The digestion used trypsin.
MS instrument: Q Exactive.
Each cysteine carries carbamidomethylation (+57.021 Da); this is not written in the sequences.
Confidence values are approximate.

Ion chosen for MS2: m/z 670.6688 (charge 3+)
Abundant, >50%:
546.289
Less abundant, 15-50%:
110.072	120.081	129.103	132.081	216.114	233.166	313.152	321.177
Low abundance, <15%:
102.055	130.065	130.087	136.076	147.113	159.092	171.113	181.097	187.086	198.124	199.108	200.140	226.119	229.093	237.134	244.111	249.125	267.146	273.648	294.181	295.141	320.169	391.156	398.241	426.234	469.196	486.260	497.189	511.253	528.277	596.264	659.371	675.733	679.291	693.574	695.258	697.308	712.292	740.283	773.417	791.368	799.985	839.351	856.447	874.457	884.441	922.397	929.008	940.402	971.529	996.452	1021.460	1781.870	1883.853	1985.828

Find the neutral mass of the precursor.
By the relation M = (m/z − 1.00728) × 3, M is 2008.985 Da.

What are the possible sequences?
GWNNMHVTVPTNIPQSSK
P(correct): 99%
Runners-up: none in contention

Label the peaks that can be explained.
110.072: imm. H
129.103: y1-H2O
130.087: y1-NH3
147.113: y1
159.092: imm. W
171.113: int PT-CO
181.097: int PT-H2O
198.124: int PQ-CO
199.108: int PT
216.114: a2
226.119: int PQ
229.093: int NN
237.134: int HV
244.111: b2
273.648: y5 2+
295.141: int PTN-H2O
313.152: int PTN
321.177: y3
426.234: int PTNI
486.260: y9 2+
497.189: int NNMH
528.277: y5-H2O
546.289: y5
659.371: y6
740.283: b6
773.417: y7
839.351: b7
856.447: y8-H2O
874.457: y8
922.397: b8-H2O
940.402: b8
971.529: y9
1021.460: b9-H2O

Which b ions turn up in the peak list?
b2, b6, b7 and b8.

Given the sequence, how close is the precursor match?
Expected m/z 670.6669; deviation +2.8 ppm.

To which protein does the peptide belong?
Flagellar filament outer layer protein FlaA (TPE_2527, S6A958, Treponema pedis), residues 125 to 142.